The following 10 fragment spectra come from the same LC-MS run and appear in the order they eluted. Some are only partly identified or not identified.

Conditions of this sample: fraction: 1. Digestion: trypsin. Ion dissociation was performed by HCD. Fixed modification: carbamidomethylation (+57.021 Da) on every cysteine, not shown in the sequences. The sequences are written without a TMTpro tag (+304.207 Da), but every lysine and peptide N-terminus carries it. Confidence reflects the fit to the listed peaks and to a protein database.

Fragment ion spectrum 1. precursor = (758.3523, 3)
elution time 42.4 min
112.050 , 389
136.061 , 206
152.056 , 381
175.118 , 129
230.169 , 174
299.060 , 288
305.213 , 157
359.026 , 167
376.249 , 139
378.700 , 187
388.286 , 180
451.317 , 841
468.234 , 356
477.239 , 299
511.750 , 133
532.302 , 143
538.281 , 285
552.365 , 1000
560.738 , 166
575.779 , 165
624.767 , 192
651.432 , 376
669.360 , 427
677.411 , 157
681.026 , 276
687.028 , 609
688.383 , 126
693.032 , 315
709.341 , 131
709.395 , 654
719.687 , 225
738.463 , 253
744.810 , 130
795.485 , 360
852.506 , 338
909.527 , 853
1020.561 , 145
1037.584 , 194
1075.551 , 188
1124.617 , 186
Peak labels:
| m/z | ion |
|---|---|
| 552.365 | y(2) |
| 909.527 | y(7) |
| 451.317 | y(1) |
| 669.360 | b(4)-H3PO4 |
| 651.432 | y(3) |
| 795.485 | y(5) |
| 852.506 | y(6) |
| 738.463 | y(4) |
| 1037.584 | y(8) |
| 378.700 | b(5)-H3PO4²⁺ |
| 1124.617 | y(9) |
| 305.213 | cleaved tag |
| 1020.561 | y(8)-NH3 |
| 532.302 | b(3)-H3PO4 |
| 376.249 | b(1) |
Leading candidate: ASS[Phospho]HSS[Phospho]QSQGGGSVTK
Conf.: tentative
Next best: AS[Phospho]SHSS[Phospho]QSQGGGSVTK - speculative; ASSHS[Phospho]S[Phospho]QSQGGGSVTK - speculative; ASS[Phospho]HS[Phospho]SQSQGGGSVTK - speculative
The fragments leave the site open.
Neutral mass: 2272.035 Da

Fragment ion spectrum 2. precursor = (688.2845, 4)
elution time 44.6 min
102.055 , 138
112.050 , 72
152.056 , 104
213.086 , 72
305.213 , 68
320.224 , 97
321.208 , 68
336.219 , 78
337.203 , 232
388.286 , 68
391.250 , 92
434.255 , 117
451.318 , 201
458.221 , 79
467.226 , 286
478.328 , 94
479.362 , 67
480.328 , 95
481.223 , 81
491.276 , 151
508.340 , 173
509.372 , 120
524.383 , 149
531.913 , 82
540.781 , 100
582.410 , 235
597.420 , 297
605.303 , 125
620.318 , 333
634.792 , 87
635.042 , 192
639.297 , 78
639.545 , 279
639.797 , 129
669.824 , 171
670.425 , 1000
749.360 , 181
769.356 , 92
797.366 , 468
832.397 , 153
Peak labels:
| m/z | ion |
|---|---|
| 797.366 | y(11)-H3PO4²⁺ |
| 620.318 | b(3) |
| 451.318 | y(1) |
| 749.360 | b(4) |
| 669.824 | y(8)²⁺ |
| 832.397 | b(5)-H3PO4 |
| 491.276 | b(2) |
| 102.055 | imm. E |
| 605.303 | y(7)²⁺ |
| 434.255 | b(1) |
| 540.781 | y(6)²⁺ |
| 305.213 | cleaved tag |
Leading candidate: EGEET[Phospho]EGS[Phospho]EEEDRENDK
Conf.: firm
Modified residues: phosphorylation on T5 and phosphorylation on S8 | Bond coverage: 8 of 16 | Neutral mass: 2749.109 Da | Order not shown by the fragments: T5-E9, D12-D16

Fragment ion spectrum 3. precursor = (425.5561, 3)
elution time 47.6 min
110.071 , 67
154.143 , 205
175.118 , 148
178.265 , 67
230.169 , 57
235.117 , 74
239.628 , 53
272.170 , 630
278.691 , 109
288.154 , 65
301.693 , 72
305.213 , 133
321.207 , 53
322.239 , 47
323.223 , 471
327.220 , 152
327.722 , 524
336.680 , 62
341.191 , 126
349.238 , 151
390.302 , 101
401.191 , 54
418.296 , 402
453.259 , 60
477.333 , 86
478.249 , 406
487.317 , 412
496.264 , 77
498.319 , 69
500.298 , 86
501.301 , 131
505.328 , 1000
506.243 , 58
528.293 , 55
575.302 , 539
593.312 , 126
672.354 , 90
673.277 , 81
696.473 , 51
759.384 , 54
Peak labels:
| m/z | ion |
|---|---|
| 505.328 | b(2) |
| 272.170 | y(2) |
| 575.302 | y(5)-H3PO4 |
| 487.317 | b(2)-H2O |
| 478.249 | y(4)-H3PO4 |
| 418.296 | b(1) |
| 175.118 | y(1) |
| 305.213 | cleaved tag |
| 341.191 | y(3)-H3PO4 |
| 390.302 | a(1) |
| 672.354 | y(6)-H3PO4 |
| 477.333 | a(2) |
| 673.277 | y(5) |
| 235.117 | internal-PH |
| 110.071 | imm. H |
| 288.154 | y(5)-H3PO4²⁺ |
| 336.680 | y(6)-H3PO4²⁺ |
| 453.259 | b(6)-H3PO4²⁺ |
| 759.384 | y(7)-H3PO4 |
| 239.628 | y(4)-H3PO4²⁺ |
Leading candidate: LSPPHS[Phospho]PR
Conf.: firm
Modified residues: phosphorylation on S6 | Bond coverage: 5 of 7 | Neutral mass: 1273.646 Da | Order not shown by the fragments: P4-S6

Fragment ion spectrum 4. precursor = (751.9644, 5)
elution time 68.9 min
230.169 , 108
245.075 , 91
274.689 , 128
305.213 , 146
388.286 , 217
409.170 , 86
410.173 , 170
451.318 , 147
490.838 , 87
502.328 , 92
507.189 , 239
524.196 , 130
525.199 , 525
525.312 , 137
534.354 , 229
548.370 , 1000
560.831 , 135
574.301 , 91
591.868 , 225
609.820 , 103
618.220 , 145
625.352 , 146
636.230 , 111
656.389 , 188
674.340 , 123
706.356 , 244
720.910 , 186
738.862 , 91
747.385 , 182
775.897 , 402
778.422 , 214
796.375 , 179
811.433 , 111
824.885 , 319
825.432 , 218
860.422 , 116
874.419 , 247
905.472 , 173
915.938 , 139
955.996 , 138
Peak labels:
| m/z | ion |
|---|---|
| 548.370 | y(2) |
| 775.897 | b(9)-H3PO4²⁺ |
| 824.885 | b(9)²⁺ |
| 874.419 | b(10)²⁺ |
| 534.354 | y(4)²⁺ |
| 591.868 | y(5)²⁺ |
| 825.432 | b(10)-H3PO4²⁺ |
| 778.422 | y(8)²⁺ |
| 656.389 | y(6)²⁺ |
| 720.910 | y(7)²⁺ |
| 747.385 | b(8)-H3PO4²⁺ |
| 796.375 | b(8)²⁺ |
| 905.472 | y(11)-H3PO4²⁺ |
| 451.318 | y(1) |
| 305.213 | cleaved tag |
| 625.352 | b(6)-H3PO4²⁺ |
| 915.938 | b(11)-H2O²⁺ |
| 955.996 | y(12)-H3PO4²⁺ |
| 525.312 | b(4)-H3PO4²⁺ |
| 560.831 | b(5)-H3PO4²⁺ |
| 274.689 | y(2)²⁺ |
| 674.340 | b(6)²⁺ |
| 609.820 | b(5)²⁺ |
| 738.862 | b(7)²⁺ |
| 574.301 | b(4)²⁺ |
| 245.075 | internal-ED |
| 490.838 | y(3)²⁺ |
Leading candidate: QKS[Phospho]DAEEDGVTGS[Phospho]QDEEDSKPK
Conf.: fair
Next best: QKS[Phospho]DAEEDGVT[Phospho]GSQDEEDSKPK - speculative
The fragments leave the site open.
Neutral mass: 3754.786 Da

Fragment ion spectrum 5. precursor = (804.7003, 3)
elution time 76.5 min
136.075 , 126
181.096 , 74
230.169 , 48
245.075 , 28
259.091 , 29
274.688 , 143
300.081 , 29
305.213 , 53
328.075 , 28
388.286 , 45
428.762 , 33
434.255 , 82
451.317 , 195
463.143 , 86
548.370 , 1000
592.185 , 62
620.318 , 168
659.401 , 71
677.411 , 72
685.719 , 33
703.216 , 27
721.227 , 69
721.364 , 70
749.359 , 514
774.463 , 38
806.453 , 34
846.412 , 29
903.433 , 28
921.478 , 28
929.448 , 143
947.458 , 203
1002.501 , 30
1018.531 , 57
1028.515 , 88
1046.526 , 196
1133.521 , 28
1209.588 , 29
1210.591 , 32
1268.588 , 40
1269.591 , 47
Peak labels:
| m/z | ion |
|---|---|
| 548.370 | y(2) |
| 749.359 | b(4) |
| 947.458 | b(6) |
| 1046.526 | b(7) |
| 451.317 | y(1) |
| 620.318 | b(3) |
| 274.688 | y(2)²⁺ |
| 929.448 | b(6)-H2O |
| 136.075 | imm. Y |
| 1028.515 | b(7)-H2O |
| 434.255 | b(1) |
| 677.411 | y(3) |
| 659.401 | y(3)-H2O |
| 721.364 | a(4) |
| 1018.531 | a(7) |
| 305.213 | cleaved tag |
| 1269.591 | y(8)-H3PO4 M+1 |
| 1268.588 | y(8)-H3PO4 |
| 806.453 | y(4) |
| 1210.591 | b(8) M+1 |
| 846.412 | b(5) |
| 259.091 | internal-EE |
| 1209.588 | b(8) |
| 921.478 | y(5) |
| 245.075 | internal-DE |
Leading candidate: EGEEPTVYS[Phospho]DDEEPK
Conf.: firm
Modified residues: phosphorylation on S9 | Bond coverage: 12 of 14 | Neutral mass: 2411.079 Da | Order not shown by the fragments: G2-E3, S9-D10

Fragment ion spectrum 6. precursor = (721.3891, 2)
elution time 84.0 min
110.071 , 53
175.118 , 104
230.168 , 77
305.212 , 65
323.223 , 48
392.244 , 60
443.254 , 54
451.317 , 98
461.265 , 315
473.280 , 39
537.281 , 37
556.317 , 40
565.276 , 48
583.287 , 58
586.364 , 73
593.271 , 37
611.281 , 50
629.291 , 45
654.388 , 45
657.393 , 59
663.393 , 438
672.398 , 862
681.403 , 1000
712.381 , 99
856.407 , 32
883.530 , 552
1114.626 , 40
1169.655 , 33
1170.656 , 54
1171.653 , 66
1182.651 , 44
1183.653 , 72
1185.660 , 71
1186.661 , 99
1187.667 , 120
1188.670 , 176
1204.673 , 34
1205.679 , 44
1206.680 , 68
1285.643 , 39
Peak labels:
| m/z | ion |
|---|---|
| 672.398 | p-H3PO4²⁺ |
| 883.530 | y(8) |
| 461.265 | b(2)-H3PO4 |
| 175.118 | y(1) |
| 712.381 | p-H2O²⁺ |
| 586.364 | y(5) |
| 305.212 | cleaved tag |
| 392.244 | b(1) |
| 473.280 | y(4) |
| 856.407 | b(5) |
Leading candidate: SS[Phospho]PSILAVQR
Conf.: firm
Modified residues: phosphorylation on S2 | Bond coverage: 5 of 9 | Neutral mass: 1440.764 Da | Order not shown by the fragments: P3-I5, A7-Q9

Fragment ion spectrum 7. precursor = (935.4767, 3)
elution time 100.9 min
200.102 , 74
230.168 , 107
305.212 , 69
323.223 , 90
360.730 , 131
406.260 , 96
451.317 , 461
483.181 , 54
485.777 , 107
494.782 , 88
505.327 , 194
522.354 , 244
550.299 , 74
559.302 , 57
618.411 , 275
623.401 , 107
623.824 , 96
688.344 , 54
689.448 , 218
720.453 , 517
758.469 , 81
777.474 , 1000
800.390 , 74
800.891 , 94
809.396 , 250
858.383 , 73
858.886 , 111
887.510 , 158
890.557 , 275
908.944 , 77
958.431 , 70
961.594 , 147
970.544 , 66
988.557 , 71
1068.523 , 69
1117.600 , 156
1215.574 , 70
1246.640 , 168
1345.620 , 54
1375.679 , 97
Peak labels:
| m/z | ion |
|---|---|
| 777.474 | y(5) |
| 720.453 | y(4) |
| 451.317 | y(1) |
| 618.411 | b(3) |
| 890.557 | y(6) |
| 522.354 | y(2) |
| 689.448 | b(4) |
| 505.327 | b(2) |
| 1246.640 | b(9)-H3PO4 |
| 887.510 | b(6)-H3PO4 |
| 1117.600 | b(8)-H3PO4 |
| 961.594 | y(7) |
| 360.730 | y(4)²⁺ |
| 623.401 | y(3) |
| 1375.679 | b(10)-H3PO4 |
| 406.260 | b(1) |
| 758.469 | b(5)-H3PO4 |
| 200.102 | internal-AQ |
| 800.390 | y(20)³⁺ |
| 988.557 | b(7)-H3PO4 |
| 1215.574 | b(8) |
| 305.212 | cleaved tag |
| 1068.523 | b(7)-H2O |
Leading candidate: TVLAS[Phospho]ETEEEGNAQALGPTAK
Conf.: firm
Modified residues: phosphorylation on S5 | Bond coverage: 12 of 20 | Neutral mass: 2803.408 Da | Peptide ends: one end was not made by the enzyme | Order not shown by the fragments: S5-E8, E9-Q14

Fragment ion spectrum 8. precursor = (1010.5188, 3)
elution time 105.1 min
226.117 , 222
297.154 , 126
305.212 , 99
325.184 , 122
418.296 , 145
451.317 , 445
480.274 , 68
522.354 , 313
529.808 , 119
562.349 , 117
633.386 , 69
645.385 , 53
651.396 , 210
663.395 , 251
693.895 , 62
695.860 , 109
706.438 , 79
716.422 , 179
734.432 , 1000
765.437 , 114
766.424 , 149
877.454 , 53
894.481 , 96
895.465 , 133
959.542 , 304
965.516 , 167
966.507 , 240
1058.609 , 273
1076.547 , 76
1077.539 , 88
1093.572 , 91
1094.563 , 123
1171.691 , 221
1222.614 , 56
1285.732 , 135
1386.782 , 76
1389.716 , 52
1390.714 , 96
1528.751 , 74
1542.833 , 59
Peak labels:
| m/z | ion |
|---|---|
| 734.432 | b(5) |
| 451.317 | y(1) |
| 522.354 | y(2) |
| 959.542 | b(7) |
| 1058.609 | b(8) |
| 663.395 | b(4) |
| 226.117 | internal-PQ |
| 1171.691 | b(9) |
| 651.396 | y(3) |
| 716.422 | b(5)-H2O |
| 965.516 | y(6) |
| 418.296 | b(1) |
| 1285.732 | b(10) |
| 297.154 | internal-APQ |
| 325.184 | internal-PQV |
| 562.349 | b(3) |
| 765.437 | y(4) |
| 305.212 | cleaved tag |
| 894.481 | y(5) |
| 1093.572 | y(7) |
| 706.438 | a(5) |
| 1076.547 | y(7)-NH3 |
| 1386.782 | b(11) |
| 633.386 | y(3)-H2O |
| 1542.833 | b(13)-H3PO4 |
| 645.385 | b(4)-H2O |
| 877.454 | y(5)-NH3 |
| 1389.716 | y(10) |
Leading candidate: LGSTAPQVLNTSS[Phospho]PAQQAENEAK
Conf.: good
Next best: LGSTAPQVLNTS[Phospho]SPAQQAENEAK - speculative
The fragments leave the site open.
Modified residues: phosphorylation on S13 | Bond coverage: 17 of 22 | Neutral mass: 3028.535 Da | Order not shown by the fragments: G2-S3, P6-Q7, S12-S13, P14-Q16

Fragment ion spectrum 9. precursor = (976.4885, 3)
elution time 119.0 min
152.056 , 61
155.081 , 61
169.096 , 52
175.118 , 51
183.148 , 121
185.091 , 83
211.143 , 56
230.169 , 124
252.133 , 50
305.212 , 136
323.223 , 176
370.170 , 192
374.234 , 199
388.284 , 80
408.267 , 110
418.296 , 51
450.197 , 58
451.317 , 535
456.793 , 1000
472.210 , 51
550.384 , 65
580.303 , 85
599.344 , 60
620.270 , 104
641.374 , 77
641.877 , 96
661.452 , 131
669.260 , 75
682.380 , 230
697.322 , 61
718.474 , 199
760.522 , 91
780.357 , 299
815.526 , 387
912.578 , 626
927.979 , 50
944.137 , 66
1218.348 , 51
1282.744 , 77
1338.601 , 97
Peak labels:
| m/z | ion |
|---|---|
| 456.793 | y(6)²⁺ |
| 912.578 | y(6) |
| 451.317 | y(1) |
| 815.526 | y(5) |
| 780.357 | b(4)-H3PO4 |
| 718.474 | y(4) |
| 370.170 | internal-PSAN |
| 305.212 | cleaved tag |
| 661.452 | y(3) |
| 183.148 | internal-PL-CO |
| 408.267 | y(5)²⁺ |
| 1338.601 | b(9)-H3PO4 |
| 641.877 | y(10)²⁺ M+1 |
| 580.303 | internal-PLPSAN |
| 185.091 | internal-PS |
| 641.374 | y(10)²⁺ |
| 155.081 | internal-PG |
| 697.322 | b(3) |
| 599.344 | b(3)-H3PO4 |
| 211.143 | internal-PL |
| 472.210 | b(1) |
| 252.133 | internal-PPG |
Leading candidate: S[Phospho]PQT[Phospho]PSQM[Oxidation]VPLPSANPPGPLK
Conf.: good
Modified residues: phosphorylation on S1, phosphorylation on T4 and oxidation on M8 | Bond coverage: 8 of 20 | Neutral mass: 2926.444 Da | Order not shown by the fragments: P2-Q3, T4-L11, P12-N15, P19-L20

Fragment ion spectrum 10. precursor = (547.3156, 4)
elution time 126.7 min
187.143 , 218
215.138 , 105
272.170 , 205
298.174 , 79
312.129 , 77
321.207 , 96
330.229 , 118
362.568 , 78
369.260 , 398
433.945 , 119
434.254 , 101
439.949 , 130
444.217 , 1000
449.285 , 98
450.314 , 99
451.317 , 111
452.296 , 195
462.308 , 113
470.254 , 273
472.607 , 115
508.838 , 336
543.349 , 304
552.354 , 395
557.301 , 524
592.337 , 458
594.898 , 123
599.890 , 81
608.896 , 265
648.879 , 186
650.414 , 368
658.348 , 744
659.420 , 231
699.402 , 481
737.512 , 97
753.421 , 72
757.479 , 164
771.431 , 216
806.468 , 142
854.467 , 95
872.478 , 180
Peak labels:
| m/z | ion |
|---|---|
| 444.217 | y(4) |
| 658.348 | y(6) |
| 557.301 | y(5) |
| 699.402 | b(7)-H2O²⁺ |
| 592.337 | b(5)-H2O²⁺ |
| 369.260 | b(1)²⁺ |
| 552.354 | b(5)-H3PO4²⁺ |
| 508.838 | b(4)-H3PO4²⁺ |
| 608.896 | b(6)-H3PO4²⁺ |
| 659.420 | b(7)-H3PO4²⁺ |
| 187.143 | internal-LT-CO |
| 771.431 | y(7) |
| 272.170 | y(2) |
| 452.296 | b(3)-H3PO4²⁺ |
| 648.879 | b(6)-H2O²⁺ |
| 872.478 | y(8) |
| 806.468 | b(9)-H2O²⁺ |
| 215.138 | internal-LT |
| 737.512 | b(1) |
| 854.467 | y(8)-H2O |
| 753.421 | y(7)-H2O |
Leading candidate: KPS[Phospho]LSLTLTLGDRP
Conf.: good
Modified residues: phosphorylation on S3 | Bond coverage: 7 of 13 | Neutral mass: 2185.233 Da | Order not shown by the fragments: P2-L6, G11-D12, R13-P14